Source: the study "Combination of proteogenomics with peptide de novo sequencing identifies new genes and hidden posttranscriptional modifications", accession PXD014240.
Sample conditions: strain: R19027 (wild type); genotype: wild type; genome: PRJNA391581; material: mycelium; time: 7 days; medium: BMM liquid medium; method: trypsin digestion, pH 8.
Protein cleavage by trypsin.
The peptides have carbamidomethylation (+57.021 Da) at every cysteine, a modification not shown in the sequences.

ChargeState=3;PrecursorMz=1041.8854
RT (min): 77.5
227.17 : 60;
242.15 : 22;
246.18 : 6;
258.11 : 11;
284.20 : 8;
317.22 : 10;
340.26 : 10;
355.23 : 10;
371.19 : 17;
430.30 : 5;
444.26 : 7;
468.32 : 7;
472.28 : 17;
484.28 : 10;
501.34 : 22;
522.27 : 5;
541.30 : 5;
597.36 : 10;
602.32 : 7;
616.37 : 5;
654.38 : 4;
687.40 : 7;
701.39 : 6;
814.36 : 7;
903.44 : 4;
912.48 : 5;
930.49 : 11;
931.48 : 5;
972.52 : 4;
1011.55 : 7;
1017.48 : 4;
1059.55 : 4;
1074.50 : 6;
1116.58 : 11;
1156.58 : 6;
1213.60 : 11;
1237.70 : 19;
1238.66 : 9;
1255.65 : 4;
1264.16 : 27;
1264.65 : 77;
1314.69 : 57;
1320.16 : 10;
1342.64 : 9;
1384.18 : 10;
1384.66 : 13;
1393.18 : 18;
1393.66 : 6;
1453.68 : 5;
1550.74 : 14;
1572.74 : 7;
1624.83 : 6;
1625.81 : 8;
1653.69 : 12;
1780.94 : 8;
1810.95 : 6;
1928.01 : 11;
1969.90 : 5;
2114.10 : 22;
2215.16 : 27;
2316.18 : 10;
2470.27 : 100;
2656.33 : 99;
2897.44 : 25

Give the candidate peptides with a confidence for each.
ILLQEGPGTTWFRPAAAPTGSGEVADALAVK 0.99

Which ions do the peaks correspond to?
227.17 -> b2 | 242.15 -> int(LQ) | 246.18 -> y2 | 258.11 -> int(QE) | 284.20 -> int(LAV) | 317.22 -> y3 | 340.26 -> b3 | 355.23 -> int(LLQ) | 371.19 -> int(LQE) | 430.30 -> y4 | 468.32 -> b4 | 484.28 -> int(LLQE) | 501.34 -> y5 | 597.36 -> b5 | 616.37 -> y6 | 654.38 -> b6 | 687.40 -> y7 | 972.52 -> y10 | 1059.55 -> y11 | 1116.58 -> y12 | 1255.65 -> y26-17^2 | 1264.16 -> y26^2 | 1264.65 -> y26^2 iso1 | 1314.69 -> y14 | 1320.16 -> y27-17^2 | 1384.18 -> y28-17^2 | 1624.83 -> y18 | 1780.94 -> y19 | 1928.01 -> y20 | 2114.10 -> y21 | 2215.16 -> y22 | 2316.18 -> y23 | 2470.27 -> y25 | 2656.33 -> y27 | 2897.44 -> y29

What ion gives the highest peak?
m/z 2470.27 is assigned as y25, that is, the last 25 residues (PGTTWFRPAAAPTGSGEVADALAVK), charge 1+.